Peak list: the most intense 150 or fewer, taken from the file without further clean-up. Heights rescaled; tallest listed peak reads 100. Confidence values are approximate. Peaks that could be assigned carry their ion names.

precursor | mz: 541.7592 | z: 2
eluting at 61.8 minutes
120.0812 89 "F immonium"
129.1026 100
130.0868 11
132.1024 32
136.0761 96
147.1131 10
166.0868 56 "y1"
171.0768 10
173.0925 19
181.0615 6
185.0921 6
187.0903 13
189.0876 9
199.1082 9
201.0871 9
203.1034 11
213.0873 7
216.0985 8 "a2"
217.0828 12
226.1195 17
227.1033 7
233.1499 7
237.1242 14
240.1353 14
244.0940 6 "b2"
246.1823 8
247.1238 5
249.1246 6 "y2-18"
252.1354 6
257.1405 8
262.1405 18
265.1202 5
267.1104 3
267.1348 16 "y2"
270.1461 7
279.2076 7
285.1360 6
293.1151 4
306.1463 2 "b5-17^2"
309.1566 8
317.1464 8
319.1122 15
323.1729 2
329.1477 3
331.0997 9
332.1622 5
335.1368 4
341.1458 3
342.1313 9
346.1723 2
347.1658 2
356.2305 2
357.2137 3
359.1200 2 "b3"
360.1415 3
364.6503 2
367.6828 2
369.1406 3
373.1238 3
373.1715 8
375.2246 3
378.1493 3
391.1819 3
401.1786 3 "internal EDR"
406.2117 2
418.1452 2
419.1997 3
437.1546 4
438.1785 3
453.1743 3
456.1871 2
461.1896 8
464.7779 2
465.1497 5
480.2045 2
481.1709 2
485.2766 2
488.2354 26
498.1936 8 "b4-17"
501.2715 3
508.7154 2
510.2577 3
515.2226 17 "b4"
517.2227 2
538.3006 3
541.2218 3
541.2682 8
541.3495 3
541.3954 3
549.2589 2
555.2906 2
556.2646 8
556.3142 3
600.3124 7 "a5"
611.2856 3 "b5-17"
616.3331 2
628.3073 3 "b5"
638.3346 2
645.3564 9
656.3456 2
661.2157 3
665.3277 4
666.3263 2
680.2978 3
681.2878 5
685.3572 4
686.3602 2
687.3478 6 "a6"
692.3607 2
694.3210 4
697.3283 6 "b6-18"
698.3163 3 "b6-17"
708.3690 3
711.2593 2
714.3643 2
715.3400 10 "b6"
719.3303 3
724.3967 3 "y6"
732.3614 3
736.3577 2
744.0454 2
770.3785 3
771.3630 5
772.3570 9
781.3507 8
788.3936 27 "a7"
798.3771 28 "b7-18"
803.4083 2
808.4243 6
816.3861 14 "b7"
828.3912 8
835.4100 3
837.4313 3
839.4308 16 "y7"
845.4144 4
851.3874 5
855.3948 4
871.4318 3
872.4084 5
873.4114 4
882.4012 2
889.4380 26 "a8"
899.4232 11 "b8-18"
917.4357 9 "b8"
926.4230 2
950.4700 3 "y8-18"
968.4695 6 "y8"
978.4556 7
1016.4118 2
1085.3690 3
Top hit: NEDRISTTF
Certainty: firm
Modifications: none; Chemical formula: C45H71N13O18; Precursor mass error: -0.1 ppm; Matched intensity: 31%; Protein's organism: Homo sapiens; Measured neutral mass: 1081.504 Da; Order taken from the database: none

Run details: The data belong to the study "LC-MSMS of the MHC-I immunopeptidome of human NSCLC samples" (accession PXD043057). Species sampled: Homo sapiens. Conditions of this sample: material: lung tumor tissue; clinical group: non-small cell lung carcinoma; extract: MHC class I immunoprecipitation (W6/32), eluted peptides. The peptides went into the measurement without being digested by a protease. The experiment used orbitrap as its mass spectrometer.